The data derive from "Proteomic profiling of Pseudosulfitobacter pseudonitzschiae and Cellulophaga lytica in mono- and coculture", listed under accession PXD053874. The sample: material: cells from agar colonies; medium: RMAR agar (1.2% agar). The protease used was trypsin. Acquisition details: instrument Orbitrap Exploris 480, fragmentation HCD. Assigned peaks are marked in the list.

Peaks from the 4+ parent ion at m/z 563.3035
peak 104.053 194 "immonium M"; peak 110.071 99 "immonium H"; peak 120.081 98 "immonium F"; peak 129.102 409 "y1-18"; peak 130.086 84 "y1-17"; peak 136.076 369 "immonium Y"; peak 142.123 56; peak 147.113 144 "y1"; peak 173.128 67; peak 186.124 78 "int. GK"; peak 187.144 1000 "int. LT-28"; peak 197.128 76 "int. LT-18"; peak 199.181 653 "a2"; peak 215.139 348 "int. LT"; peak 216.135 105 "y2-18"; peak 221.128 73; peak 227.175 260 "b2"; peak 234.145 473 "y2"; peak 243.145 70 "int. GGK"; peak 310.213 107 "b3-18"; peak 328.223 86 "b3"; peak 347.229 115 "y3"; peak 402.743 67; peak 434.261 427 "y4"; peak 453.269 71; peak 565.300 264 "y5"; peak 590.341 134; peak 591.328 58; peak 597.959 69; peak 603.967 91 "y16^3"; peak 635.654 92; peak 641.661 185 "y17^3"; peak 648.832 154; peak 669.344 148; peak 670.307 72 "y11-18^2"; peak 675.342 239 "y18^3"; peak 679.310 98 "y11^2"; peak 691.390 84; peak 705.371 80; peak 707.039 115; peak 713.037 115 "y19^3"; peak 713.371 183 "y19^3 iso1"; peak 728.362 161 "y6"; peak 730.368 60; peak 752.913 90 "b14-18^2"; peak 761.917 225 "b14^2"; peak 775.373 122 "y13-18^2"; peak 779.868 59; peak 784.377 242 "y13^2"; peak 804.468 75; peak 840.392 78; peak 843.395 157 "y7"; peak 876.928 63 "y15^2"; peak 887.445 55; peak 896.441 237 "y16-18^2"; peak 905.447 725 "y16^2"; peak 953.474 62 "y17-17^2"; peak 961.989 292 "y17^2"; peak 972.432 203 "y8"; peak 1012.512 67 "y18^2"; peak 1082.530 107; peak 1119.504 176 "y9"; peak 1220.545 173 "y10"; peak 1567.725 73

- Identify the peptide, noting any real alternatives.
  ILTLGGKPLHTFEDYMSISK
Chance of being right: 99%